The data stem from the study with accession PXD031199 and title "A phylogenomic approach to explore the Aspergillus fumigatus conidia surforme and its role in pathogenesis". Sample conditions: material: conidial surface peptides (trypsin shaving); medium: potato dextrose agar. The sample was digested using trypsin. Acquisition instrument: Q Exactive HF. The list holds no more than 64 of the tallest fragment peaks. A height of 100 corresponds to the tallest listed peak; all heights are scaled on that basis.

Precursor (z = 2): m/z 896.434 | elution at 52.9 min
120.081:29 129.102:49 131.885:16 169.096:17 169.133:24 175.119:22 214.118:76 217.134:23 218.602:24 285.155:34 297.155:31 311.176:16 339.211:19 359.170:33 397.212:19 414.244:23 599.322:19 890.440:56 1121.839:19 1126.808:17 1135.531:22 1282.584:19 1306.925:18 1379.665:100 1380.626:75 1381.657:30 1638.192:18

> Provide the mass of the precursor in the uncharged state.
1790.853 Da, calculated as (m/z − 1.00728) × 2.

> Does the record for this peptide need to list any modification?
No, none.

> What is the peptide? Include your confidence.
GGVAQPFNMGSFGQPAAR
Confidence: 0.99

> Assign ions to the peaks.
120.081 [F immonium]; 169.096 [PA internal]; 175.119 [y1+]; 214.118 [b3+]; 285.155 [b4+]; 297.155 [AQP internal]; 359.170 [PFN internal]; 397.212 [y4-NH3+]; 414.244 [y4+]; 599.322 [y6+]; 890.440 [y9+]; 1135.531 [y11+]; 1282.584 [y12+]; 1379.665 [y13+]

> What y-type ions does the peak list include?
y1, y4, y6, y9, y11, y12 and y13.

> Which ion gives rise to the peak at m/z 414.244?
m/z 414.244 represents y4+, namely the last 4 residues (PAAR), charge 1+.